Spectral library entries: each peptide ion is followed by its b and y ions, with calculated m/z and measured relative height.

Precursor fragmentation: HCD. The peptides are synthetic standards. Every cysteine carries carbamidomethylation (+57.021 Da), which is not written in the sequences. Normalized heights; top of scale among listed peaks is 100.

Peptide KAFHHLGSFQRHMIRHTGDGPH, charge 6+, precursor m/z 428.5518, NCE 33
104.055 = 5 immonium M
156.077 = 100 y1
200.139 = 1 b2
253.130 = 13 y2
310.151 = 31 y3
360.657 = 2 y7^2
367.708 = 1 b6^2
374.182 = 3 y10^3
385.202 = 3 b10^3
396.219 = 1 b7^2
419.868 = 3 y11^3
425.178 = 12 y4
438.707 = 4 y8^2
471.902 = 2 y12^3
482.199 = 15 y5
484.267 = 11 b4
495.249 = 6 y9^2
514.588 = 8 y13^3
560.769 = 6 y10^2
563.611 = 4 y14^3
577.299 = 2 b10^2
583.247 = 3 y6
592.622 = 6 y15^3
611.629 = 22 y16^3
621.326 = 2 b5
629.299 = 3 y11^2
649.324 = 9 y17^3
695.010 = 7 y18^3
720.306 = 2 y7
888.429 = 2 y15^2
916.940 = 2 y16^2

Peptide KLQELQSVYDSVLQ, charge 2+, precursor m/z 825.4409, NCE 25
147.076 = 25 y1
242.186 = 5 b2
260.160 = 57 y2
359.229 = 3 y3
370.245 = 10 b3
463.769 = 7 b8^2
499.287 = 12 b4
545.301 = 13 b9^2
602.814 = 25 b10^2
612.372 = 25 b5
646.330 = 100 b11^2
695.864 = 60 b12^2
724.351 = 12 y6
740.430 = 37 b6
752.406 = 62 b13^2
827.462 = 10 b7
926.531 = 70 b8
1089.594 = 18 b9
1204.621 = 13 b10
1291.653 = 23 b11
1390.721 = 57 b12

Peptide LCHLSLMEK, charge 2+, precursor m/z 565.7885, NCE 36
147.113 = 79 y1
274.122 = 23 b2
276.155 = 43 y2
407.196 = 48 y3
411.181 = 90 b3
429.231 = 66 y7^2
509.246 = 40 y8^2
520.280 = 32 y4
524.265 = 16 b4
607.312 = 100 y5
611.297 = 35 b5
720.396 = 82 y6
724.381 = 17 b6
855.422 = 10 b7
857.455 = 69 y7
1017.486 = 13 y8

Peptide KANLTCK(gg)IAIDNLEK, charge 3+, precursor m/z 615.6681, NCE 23
147.113 = 6 y1
314.182 = 6 b3
427.266 = 15 b4
465.745 = 20 b7^2
503.282 = 4 y4
522.287 = 37 b8^2
528.314 = 9 b5
557.805 = 24 b9^2
614.348 = 14 b10^2
618.309 = 25 y5
659.345 = 11 y10^2
709.869 = 9 y11^2
731.393 = 45 y6
766.411 = 4 y12^2
785.424 = 8 b13^2
802.430 = 100 y7
823.433 = 6 y13^2
849.946 = 8 b14^2
858.951 = 7 y14^2
915.515 = 23 y8
930.483 = 13 b7
1043.567 = 4 b8

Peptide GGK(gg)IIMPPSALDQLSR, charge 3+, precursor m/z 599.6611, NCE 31
175.119 = 4 y1
262.151 = 3 y2
357.188 = 8 b3
357.702 = 1 b6^2
375.235 = 4 y3
406.228 = 3 b7^2
470.272 = 10 b4
493.767 = 13 y9^2
503.294 = 12 y4
533.789 = 10 b10^2
542.293 = 100 y10^2
583.356 = 17 b5
607.814 = 2 y11^2
618.321 = 22 y5
714.397 = 42 b6
731.405 = 14 y6
802.442 = 10 y7
811.449 = 3 b7
889.474 = 19 y8
986.527 = 38 y9
995.534 = 1 b9
1066.571 = 6 b10
1083.579 = 12 y10

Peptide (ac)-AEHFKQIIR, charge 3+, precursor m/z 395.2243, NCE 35
175.119 = 99 y1
243.098 = 1 b2
288.203 = 79 y2
329.224 = 4 y5^2
380.156 = 64 b3
392.193 = 3 b6^2
401.287 = 100 y3
402.758 = 5 y6^2
471.288 = 23 y7^2
527.225 = 15 b4
529.346 = 70 y4
535.809 = 3 y8^2
655.320 = 6 b5
657.441 = 42 y5
783.378 = 1 b6
804.509 = 51 y6

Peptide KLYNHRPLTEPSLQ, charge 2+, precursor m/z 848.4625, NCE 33
147.076 = 100 y1
242.186 = 9 b2
260.160 = 48 y2
347.193 = 6 y3
405.250 = 11 b3
444.245 = 85 y4
519.293 = 6 b4
626.844 = 44 b10^2
656.352 = 11 b5
675.370 = 19 b11^2
718.886 = 61 b12^2
727.873 = 11 y12^2
775.428 = 33 b13^2
784.415 = 17 y13^2
812.453 = 31 b6
884.472 = 11 y8
1022.589 = 9 b8
1040.573 = 17 y9
1177.632 = 19 y10
1252.680 = 41 b10
1291.675 = 13 y11
1454.739 = 13 y12